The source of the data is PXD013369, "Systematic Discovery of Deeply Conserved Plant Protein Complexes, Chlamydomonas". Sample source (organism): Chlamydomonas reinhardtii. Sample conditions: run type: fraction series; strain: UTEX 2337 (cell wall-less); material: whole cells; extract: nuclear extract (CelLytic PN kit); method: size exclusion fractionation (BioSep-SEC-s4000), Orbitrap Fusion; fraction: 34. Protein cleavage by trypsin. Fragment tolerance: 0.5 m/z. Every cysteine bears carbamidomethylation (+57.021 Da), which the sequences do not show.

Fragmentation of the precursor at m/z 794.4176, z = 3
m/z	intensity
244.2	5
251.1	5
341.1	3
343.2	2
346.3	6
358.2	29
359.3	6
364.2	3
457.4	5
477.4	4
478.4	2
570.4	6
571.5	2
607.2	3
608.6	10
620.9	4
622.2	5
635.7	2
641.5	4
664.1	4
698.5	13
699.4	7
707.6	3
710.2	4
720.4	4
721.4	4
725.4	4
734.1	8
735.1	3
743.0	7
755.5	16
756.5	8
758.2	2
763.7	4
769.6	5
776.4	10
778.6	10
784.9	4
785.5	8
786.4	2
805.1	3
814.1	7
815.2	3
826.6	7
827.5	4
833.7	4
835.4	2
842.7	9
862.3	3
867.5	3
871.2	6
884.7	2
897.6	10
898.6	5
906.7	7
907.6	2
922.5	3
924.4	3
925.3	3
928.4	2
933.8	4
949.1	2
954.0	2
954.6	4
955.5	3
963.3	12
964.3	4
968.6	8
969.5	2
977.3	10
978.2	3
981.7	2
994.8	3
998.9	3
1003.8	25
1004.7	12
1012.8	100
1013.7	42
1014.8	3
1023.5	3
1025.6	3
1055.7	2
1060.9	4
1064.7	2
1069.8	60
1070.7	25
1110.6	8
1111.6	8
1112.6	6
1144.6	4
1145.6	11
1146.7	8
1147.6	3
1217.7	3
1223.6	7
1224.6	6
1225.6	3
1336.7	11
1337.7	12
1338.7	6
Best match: KQAAASASAAAAAAGAGSAAAGGALVNPK
Match confidence: secure, 99%
Modifications: none
Calculated mass: 2380.2459 Da
Matched intensity: 47%
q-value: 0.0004
From protein: Deoxyribodipyrimidine photo-lyase (PHR2, Q9XHE2)
Organism: Chlamydomonas reinhardtii
Measured neutral mass: 2380.231 Da
Order not fixed by the main ion series: K1-A14, G15-G17, P28-K29
Matched peaks:
* 244.2 = y2
* 358.2 = y3
* 457.4 = y4
* 570.4 = y5
* 641.5 = y6
* 698.5 = y7
* 755.5 = y8
* 826.6 = y9
* 968.6 = y11
* 1055.7 = y12
* 620.9 = y15(2+)
* 743.0 = b19(2+)
* 778.6 = b20(2+)
* 842.7 = b22(2+)
* 963.3 = b25(2+)
* 1012.8 = b26(2+)
* 1069.8 = b27(2+)
* 1003.8 = b26-18(2+)
* 897.6 = y10 or b24-18(2+)
* 359.3 = y3 iso1
* 699.4 = y7 iso1
* 756.5 = y8 iso1
* 827.5 = y9 iso1
* 969.5 = y11 iso1